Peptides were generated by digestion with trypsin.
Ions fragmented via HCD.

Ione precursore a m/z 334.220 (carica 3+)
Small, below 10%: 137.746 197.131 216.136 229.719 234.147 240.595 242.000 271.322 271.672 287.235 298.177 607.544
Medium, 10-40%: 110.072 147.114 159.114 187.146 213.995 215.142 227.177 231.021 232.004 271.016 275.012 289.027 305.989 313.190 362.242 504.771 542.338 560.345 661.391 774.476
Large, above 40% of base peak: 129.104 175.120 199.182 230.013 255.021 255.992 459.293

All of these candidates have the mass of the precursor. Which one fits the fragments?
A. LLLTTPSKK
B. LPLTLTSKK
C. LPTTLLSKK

Which one? A, LLLTTPSKK.

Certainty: 99%
Fragment annotation:
  129.104 y1-H2O
  147.114 y1
  199.182 a2
  227.177 b2
  271.672 y5-H2O 2+
  313.190 internal-PSK
  362.242 y3
  459.293 y4
  542.338 y5-H2O
  560.345 y5
  661.391 y6
  774.476 y7